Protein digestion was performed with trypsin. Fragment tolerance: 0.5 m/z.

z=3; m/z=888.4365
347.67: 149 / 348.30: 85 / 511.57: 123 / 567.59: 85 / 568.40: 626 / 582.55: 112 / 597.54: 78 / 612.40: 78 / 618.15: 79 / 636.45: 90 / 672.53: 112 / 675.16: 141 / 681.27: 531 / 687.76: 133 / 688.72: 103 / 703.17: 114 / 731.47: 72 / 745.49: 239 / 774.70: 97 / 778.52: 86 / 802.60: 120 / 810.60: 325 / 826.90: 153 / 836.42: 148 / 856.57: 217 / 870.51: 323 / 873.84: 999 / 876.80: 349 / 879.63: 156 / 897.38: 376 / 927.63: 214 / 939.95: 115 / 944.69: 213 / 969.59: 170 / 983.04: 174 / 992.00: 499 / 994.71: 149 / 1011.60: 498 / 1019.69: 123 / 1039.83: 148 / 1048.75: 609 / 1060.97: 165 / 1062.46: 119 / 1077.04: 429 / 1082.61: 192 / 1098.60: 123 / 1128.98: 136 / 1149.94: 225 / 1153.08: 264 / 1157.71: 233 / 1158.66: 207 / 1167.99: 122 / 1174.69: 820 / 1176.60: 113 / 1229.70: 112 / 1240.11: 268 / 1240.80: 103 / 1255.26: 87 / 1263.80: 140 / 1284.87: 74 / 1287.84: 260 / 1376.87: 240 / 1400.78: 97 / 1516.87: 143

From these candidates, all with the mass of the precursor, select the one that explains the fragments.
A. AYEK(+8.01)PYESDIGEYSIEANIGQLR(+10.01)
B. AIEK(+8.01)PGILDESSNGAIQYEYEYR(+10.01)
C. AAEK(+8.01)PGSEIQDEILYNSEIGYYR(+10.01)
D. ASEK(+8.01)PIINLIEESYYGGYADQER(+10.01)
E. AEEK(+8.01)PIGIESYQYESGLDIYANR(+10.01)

Answer C: AAEK(+8.01)PGSEIQDEILYNSEIGYYR(+10.01). Ion matches (b and y): 3 for A, 5 for B, 25 for C, 2 for D and 5 for E.

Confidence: secure
Identified fragments: y2 (348.30), y3 (511.57), y4 (568.40), y5 (681.27), b14^2+ (745.49), b8 (778.52), y6 (810.60), b15^2+ (826.90), y7-18 (879.63), y7 (897.38), b17^2+ (927.63), b18^2+ (992.00), y8 (1011.60), b10 (1019.69), b19-18^2+ (1039.83), b19^2+ (1048.75), b20^2+ (1077.04), y19^2+ (1128.98), y9-17 (1157.71), y9 (1174.69), b22^2+ (1240.11), b12 (1263.80), y10 (1287.84), b13 (1376.87), y11 (1400.78)